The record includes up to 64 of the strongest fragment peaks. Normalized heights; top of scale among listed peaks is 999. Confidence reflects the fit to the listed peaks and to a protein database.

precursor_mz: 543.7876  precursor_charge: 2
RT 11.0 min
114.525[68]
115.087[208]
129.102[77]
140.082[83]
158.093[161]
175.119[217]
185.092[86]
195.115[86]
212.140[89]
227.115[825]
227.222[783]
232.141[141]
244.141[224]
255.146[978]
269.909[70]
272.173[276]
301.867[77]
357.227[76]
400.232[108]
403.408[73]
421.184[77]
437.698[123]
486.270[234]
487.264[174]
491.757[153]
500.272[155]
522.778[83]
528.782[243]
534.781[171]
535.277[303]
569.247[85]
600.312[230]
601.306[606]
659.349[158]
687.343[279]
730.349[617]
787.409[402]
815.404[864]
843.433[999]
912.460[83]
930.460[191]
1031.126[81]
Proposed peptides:
  SRLENSQPR (confidence 99%)
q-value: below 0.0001
Source protein: Eukaryotic translation initiation factor 4 gamma 3 isoform X1 (eif4g3b, A0AC58IL91)
Fragment matches:
y1-NH3: 158.093
y1: 175.119
b2-NH3: 227.115
b2: 244.141
y2-NH3: 255.146
y2: 272.173
b3: 357.227
y3: 400.232
b4: 486.270
y4: 487.264
y8-NH3^2: 491.757
y8^2: 500.272
prec-H2O^2: 534.781
prec-NH3^2: 535.277
b5: 600.312
y5: 601.306
a6: 659.349
b6: 687.343
y6: 730.349
a7: 787.409
b7: 815.404
y7: 843.433
b8: 912.460

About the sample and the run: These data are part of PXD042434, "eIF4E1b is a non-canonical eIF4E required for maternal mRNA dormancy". The origin of the sample is Danio rerio. Enzyme used for proteolysis: trypsin. Ions fragmented via HCD.